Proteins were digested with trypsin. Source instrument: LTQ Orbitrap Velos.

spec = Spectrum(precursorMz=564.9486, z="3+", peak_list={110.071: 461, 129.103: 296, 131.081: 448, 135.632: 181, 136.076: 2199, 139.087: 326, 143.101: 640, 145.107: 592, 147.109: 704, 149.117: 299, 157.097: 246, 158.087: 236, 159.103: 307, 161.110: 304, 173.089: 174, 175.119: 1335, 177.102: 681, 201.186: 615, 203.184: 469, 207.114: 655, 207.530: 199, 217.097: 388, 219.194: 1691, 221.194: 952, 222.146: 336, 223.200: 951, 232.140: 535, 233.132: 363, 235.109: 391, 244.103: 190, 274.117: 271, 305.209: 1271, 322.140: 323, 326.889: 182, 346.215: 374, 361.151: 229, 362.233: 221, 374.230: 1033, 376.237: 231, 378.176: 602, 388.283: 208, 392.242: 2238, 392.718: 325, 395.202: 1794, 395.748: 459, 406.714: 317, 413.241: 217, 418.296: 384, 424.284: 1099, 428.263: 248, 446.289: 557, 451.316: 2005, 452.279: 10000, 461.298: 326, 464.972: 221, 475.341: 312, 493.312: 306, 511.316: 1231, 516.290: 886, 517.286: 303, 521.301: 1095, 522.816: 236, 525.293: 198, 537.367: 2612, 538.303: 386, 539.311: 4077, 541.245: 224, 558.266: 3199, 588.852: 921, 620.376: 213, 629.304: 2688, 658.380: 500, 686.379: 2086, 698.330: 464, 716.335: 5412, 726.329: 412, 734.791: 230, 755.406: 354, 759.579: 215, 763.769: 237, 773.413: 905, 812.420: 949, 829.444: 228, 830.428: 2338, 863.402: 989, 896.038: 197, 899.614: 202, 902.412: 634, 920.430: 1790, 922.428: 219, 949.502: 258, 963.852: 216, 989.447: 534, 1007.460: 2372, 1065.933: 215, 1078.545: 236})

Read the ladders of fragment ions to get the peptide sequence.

Precursor at m/z 564.9486 and 3+, hence neutral mass 1691.824 Da.

y series from the C-terminal end, starting value H2O + H+ (19.018):
y1 175.119: +156.101 = R
y2 232.140: +57.021 = G
y3 395.202: +163.062 = Y
y4 558.266: +163.064 = Y
y5 629.304: +71.038 = A
y6 716.335: +87.031 = S
y7 863.402: +147.067 = F
y8 920.430: +57.028 = G
y9 1007.460: +87.030 = S
Final y -> MH+: 685.37 = a stretch that the mass alone does not identify

The b series goes from the N-terminus, and its starting value is a proton (1.007):
b1 392.242: +391.235 = S with the terminal +304.21
b2 539.311: +147.069 = F
b3 686.379: +147.068 = F
b4 773.413: +87.034 = S
b5 830.428: +57.015 = G

Record: peptide (+304.21)-SFFSGFSAYYGR, matched; mass 1691.825 Da, calculated.

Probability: 99%
What each peak is: y1+ at 175.119, y2+ at 232.140, y3+ at 395.202, y4+ at 558.266, y5+ at 629.304, y6+ at 716.335, y7+ at 863.402, y8+ at 920.430, y9+ at 1007.460, b1+ at 392.242, b2+ at 539.311, b3+ at 686.379, b4+ at 773.413, b5+ at 830.428, y3-NH3+ at 378.176, y4-NH3+ at 541.245, y6-H2O+ at 698.330, y8-H2O+ at 902.412, y9-H2O+ at 989.447, b2-H2O+ at 521.301, b4-H2O+ at 755.406, b5-H2O+ at 812.420, a2+ at 511.316, a3+ at 658.380, internal FS-CO at 207.114, internal FS-H2O at 217.097, internal FS at 235.109, internal SAY at 322.140, imm(Y) at 136.076